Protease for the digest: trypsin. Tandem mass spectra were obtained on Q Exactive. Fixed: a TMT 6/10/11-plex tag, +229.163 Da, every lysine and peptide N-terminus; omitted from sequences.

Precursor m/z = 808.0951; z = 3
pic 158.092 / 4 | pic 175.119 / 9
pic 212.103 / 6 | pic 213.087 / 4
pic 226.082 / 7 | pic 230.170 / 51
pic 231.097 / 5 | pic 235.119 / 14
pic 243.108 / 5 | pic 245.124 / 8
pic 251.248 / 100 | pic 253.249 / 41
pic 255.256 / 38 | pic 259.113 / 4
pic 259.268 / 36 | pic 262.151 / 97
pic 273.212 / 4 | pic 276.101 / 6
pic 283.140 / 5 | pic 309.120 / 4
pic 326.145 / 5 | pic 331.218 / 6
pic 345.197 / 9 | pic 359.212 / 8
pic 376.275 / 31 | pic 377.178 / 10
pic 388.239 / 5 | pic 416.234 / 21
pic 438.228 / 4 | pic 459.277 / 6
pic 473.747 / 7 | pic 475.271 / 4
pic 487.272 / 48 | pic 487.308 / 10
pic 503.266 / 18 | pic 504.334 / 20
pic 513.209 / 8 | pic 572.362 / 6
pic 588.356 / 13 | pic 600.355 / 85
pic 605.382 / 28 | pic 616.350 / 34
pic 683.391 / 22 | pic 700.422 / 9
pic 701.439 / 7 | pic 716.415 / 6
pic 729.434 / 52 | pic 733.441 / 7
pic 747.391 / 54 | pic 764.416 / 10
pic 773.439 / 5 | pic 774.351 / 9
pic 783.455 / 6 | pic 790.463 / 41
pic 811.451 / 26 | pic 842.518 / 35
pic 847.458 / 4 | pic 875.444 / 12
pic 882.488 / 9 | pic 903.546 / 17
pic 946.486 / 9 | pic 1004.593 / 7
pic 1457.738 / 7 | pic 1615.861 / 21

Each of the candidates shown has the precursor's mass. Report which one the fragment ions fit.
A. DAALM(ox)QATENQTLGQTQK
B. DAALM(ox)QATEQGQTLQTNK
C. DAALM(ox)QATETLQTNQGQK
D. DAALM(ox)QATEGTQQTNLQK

The answer is A. Matched b and y ions stand at 14 for A, 8 for B, 9 for C and 9 for D.

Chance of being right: 99%
Annotation:
376.275: y1
504.334: y2
605.382: y3
733.441: y4
790.463: y5
903.546: y6
1004.593: y7
345.197: b1
416.234: b2
487.272: b3
600.355: b4
747.391: b5
875.444: b6
946.486: b7
487.308: y2-NH3
588.356: y3-NH3
716.415: y4-NH3
773.439: y5-NH3
683.391: b5-CH4SO
811.451: b6-CH4SO
882.488: b7-CH4SO
388.239: a2
459.277: a3
572.362: a4
847.458: a6
230.170: tag ion